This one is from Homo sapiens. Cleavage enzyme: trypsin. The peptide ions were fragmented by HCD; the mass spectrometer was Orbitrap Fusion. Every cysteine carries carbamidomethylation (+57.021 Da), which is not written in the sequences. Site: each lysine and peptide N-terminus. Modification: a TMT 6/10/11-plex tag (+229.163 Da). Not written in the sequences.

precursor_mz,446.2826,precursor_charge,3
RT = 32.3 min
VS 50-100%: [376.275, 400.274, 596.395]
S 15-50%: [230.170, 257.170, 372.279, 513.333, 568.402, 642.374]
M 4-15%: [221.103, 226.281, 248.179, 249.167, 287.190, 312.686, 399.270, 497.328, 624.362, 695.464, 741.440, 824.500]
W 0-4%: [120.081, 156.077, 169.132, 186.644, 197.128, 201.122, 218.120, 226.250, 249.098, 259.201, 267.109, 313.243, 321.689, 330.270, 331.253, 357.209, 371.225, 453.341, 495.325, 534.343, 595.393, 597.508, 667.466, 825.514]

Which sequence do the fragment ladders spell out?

The neutral mass is 1335.826 Da for the 3+ precursor at m/z 446.2826.

For the y series, read from the C-terminus and start from water plus a proton (19.018):
y1 376.275: +357.257 = K(+229.16)
y2 513.333: +137.058 = H
y3 642.374: +129.041 = E
y4 741.440: +99.066 = V
End of the y ladder to MH+: 595.39 = a gap of unknown composition

The b series goes from the N-terminus, and its starting value is a proton (1.007):
b1 287.190: +286.183 = G with the terminal +229.16
b2 400.274: +113.084 = L/I
b3 497.328: +97.054 = P
b4 596.395: +99.067 = V
b5 695.464: +99.069 = V
b6 824.500: +129.036 = E
From: last b ion; to: whole peptide (MH+ - H2O); difference: 494.32 = a gap consistent with H + K(+229.16)

Match: GIPVVEHK, calculated mass 1335.828 Da. Caveat: nothing in these steps tells L from I.

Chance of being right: 99%
Peak assignments: y1 (376.275); y2 (513.333); y2^2 (257.170); y3 (642.374); y3^2 (321.689); y4 (741.440); y4^2 (371.225); b1 (287.190); b2 (400.274); b3 (497.328); b4 (596.395); b5 (695.464); b6 (824.500); y2-18 (495.325); y3-18 (624.362); y3-18^2 (312.686); a2 (372.279); a4 (568.402); a5 (667.466); internal PV-28 (169.132); internal PV (197.128); internal EH-18 (249.098); internal EH (267.109); intact tag (230.170)